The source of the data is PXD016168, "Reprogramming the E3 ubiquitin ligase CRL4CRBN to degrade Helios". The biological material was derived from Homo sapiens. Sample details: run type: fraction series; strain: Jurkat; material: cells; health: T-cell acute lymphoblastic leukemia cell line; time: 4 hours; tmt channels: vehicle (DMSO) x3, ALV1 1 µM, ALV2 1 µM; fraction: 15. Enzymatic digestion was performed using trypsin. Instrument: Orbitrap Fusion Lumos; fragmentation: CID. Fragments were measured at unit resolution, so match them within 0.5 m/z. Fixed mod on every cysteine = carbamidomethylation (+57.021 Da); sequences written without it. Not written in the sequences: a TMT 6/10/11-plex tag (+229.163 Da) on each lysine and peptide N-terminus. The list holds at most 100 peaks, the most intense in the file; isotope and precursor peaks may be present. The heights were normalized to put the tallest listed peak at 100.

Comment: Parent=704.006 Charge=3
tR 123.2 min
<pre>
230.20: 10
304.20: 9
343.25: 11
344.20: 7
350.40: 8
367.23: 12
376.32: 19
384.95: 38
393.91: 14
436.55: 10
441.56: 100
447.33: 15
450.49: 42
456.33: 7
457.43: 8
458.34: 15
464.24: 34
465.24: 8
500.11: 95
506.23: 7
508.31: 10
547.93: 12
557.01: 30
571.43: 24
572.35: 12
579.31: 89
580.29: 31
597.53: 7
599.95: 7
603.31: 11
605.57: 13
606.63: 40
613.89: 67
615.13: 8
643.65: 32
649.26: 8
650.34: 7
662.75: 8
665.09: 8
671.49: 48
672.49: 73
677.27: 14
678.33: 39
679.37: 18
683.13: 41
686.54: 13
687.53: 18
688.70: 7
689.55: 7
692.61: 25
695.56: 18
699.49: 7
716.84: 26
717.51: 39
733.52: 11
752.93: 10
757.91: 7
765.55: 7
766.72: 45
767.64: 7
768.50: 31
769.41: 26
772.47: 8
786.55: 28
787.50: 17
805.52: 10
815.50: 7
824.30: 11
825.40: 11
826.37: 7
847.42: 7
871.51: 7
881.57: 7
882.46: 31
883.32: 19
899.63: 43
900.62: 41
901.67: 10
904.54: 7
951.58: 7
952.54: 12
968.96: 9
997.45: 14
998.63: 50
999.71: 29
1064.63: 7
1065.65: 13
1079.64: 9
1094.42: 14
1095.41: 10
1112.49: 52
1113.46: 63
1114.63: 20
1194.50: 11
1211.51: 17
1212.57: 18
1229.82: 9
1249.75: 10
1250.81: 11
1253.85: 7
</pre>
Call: EVLQSLVDDGM(ox)VDCER (prob. 99%)
Modified residues: oxidation on M11
Molecular formula: C83[13C]4H145N22[15N]O33S2
Matched intensity: 41%
Bond coverage: 13 of 15
Species: Homo sapiens
Ions assigned: y2 304.20, b2 458.34, y3 464.24, y3 isotope 465.24, y9(2+) 557.01, b3 571.43, y4 579.31, y4 isotope 580.29, y10(2+) 606.63, b10(2+) 643.65, y11(2+) 662.75, y5 678.33, y5 isotope 679.37, b4 699.49, b11(2+) 716.84, b12(2+) 766.72, b5-H2O 768.50, b5 786.55, b5 isotope 787.50, b13(2+) 824.30, y6 825.40, y6 isotope 826.37, b6-H2O 881.57, y7 882.46, y7 isotope 883.32, b6 899.63, y8 997.45, b7 998.63, b7 isotope 999.71, y9-H2O 1094.42, y9-H2O isotope 1095.41, y9 1112.49, y10-NH3 1194.50, y10 1211.51